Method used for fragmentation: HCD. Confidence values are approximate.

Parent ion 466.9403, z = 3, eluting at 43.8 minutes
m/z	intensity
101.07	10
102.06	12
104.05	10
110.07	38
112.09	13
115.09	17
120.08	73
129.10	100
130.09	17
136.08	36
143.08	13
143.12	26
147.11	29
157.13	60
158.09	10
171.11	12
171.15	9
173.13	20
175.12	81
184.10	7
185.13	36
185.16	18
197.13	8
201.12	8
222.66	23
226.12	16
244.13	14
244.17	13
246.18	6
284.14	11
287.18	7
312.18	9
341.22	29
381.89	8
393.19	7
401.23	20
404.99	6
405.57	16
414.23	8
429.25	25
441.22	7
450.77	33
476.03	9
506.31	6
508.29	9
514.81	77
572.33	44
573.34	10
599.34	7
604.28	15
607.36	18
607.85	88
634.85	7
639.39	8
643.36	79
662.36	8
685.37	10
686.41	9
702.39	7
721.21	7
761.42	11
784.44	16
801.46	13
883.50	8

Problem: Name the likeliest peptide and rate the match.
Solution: LAADKVVEEIRR, 99%

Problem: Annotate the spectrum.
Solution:
102.06,imm. E
112.09,imm. R-NH3
115.09,int(AA-CO)
143.08,int(AA)
157.13,a2
158.09,y1-NH3
175.12,y1
185.13,b2
222.66,y3^2+
244.13,int(DK)
287.18,y4^2+
381.89,y9^3+
401.23,y6^2+
405.57,y10^3+
429.25,y11^3+
450.77,y7^2+
506.31,y8-NH3^2+
514.81,y8^2+
572.33,y9^2+
573.34,y4
607.85,y10^2+
634.85,y11-NH3^2+
643.36,y11^2+
685.37,y5-NH3
702.39,y5
784.44,y6-NH3
801.46,y6
883.50,y7-NH3